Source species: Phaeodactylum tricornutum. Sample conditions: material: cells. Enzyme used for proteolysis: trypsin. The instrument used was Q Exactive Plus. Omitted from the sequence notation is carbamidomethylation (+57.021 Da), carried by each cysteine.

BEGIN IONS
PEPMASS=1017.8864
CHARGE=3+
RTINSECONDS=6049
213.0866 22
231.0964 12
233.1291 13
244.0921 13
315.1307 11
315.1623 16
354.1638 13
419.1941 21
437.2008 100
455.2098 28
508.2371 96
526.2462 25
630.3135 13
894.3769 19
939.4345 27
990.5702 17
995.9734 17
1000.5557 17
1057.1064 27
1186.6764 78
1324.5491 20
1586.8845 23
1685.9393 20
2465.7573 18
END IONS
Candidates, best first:
1. [-17.0265]-QLETAAENVLSNLVTNGKPVAVLQDVFAK (good, 90%)
Formula: C136H223N35O44
Precursor error: +2.8 ppm
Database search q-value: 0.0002
Protein match: Uncharacterized protein (PHATRDRAFT_47811, B7G500)
Residues: 124-152
Species: Phaeodactylum tricornutum
Order not fixed by the main ion series: Q1-E3, A6-V9, S11-L13, T15-K18, P19-K29
Assignments: 213.0866 -> int ET-18, 231.0964 -> int ET, 244.0921 -> int EN, 315.1307 -> int AEN, 315.1623 -> int LSN, 354.1638 -> b3, 437.2008 -> b4-18, 455.2098 -> b4, 508.2371 -> b5-18, 526.2462 -> b5, 939.4345 -> b9, 1000.5557 -> y19^2+, 1057.1064 -> y20^2+, 1186.6764 -> y11, 1586.8845 -> y15, 1685.9393 -> y16